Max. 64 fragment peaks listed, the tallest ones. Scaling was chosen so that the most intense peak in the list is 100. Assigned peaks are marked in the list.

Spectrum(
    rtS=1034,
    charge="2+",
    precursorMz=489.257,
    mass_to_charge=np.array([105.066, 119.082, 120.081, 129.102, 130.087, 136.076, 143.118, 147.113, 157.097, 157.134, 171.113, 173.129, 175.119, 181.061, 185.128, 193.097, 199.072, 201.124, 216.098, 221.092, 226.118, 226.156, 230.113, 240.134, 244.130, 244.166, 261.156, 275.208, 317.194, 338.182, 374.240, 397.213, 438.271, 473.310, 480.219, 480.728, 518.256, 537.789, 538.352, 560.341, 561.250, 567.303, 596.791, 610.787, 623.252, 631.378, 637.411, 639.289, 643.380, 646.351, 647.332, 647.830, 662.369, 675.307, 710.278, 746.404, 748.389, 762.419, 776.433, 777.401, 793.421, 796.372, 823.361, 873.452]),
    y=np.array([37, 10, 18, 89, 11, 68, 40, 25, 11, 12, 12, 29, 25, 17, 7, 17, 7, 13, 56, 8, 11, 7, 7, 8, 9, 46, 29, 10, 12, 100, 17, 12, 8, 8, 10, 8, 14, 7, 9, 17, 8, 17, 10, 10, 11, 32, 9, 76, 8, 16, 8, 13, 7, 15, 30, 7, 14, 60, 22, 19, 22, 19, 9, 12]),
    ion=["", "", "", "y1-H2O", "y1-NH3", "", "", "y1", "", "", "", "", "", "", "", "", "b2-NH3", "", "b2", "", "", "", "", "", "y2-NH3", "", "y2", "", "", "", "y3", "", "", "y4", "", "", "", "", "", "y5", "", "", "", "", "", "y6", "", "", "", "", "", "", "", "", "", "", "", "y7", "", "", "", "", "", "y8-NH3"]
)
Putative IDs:
1. SQMASVLNK - 0.99
Monoisotopic mass: 976.5012 Da
From protein: Transcriptional regulator MraZ (mraZ, F0RDS5)
Location: 26-34
Precursor neutral mass: 976.499 Da
Order taken from the database: S1-Q2

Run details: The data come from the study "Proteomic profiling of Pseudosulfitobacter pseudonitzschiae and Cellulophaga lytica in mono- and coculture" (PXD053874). Species in the dataset: Cellulophaga lytica and Pseudosulfitobacter pseudonitzschiae. Experimental condition: material: cells from agar colonies; medium: RMAR agar (1.2% agar). The peptides come from proteins digested with trypsin. For these measurements the instrument was Orbitrap Exploris 480 and fragmentation was done by HCD.